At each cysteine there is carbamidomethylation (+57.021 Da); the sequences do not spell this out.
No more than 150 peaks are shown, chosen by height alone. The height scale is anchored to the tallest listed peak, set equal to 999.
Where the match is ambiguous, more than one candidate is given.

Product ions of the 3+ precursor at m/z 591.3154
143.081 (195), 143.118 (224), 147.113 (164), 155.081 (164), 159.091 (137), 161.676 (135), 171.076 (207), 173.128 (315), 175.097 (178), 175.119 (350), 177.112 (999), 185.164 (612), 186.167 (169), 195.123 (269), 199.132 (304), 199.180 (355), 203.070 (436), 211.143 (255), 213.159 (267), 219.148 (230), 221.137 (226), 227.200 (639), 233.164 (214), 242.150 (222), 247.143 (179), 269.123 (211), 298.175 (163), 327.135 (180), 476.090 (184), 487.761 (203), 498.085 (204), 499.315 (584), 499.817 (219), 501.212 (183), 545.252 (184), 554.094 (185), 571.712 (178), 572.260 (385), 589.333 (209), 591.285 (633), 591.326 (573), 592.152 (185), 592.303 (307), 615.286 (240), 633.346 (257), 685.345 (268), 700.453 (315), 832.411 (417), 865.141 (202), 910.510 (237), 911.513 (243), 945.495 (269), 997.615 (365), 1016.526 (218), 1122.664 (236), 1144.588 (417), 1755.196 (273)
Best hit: IVPGNFGAALFLEMHR - very high, 99%
PTMs: none
Theoretical neutral mass: 1770.9239 Da
Matched intensity: 22%
Cleavages seen: 8 of 15
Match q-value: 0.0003
Measured neutral mass: 1770.924 Da
Order not fixed by the main ion series: I1-V2, P3-F6, G7-A8, E13-H15
Fragment matches: a(2) = 185.164 | y(6) = 832.411 | y(10) = 1144.588 | y(4) = 572.260 | y(1) = 175.119 | y(7) = 945.495 | y(5) = 685.345 | b(2) = 213.159 | y(8) = 1016.526 | int PGN = 269.123 | a(2) 13C = 186.167

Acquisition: Species: Drosophila melanogaster. Proteins were cut into peptides with trypsin. The measurements used Orbitrap Eclipse as the mass spectrometer and HCD for fragmentation.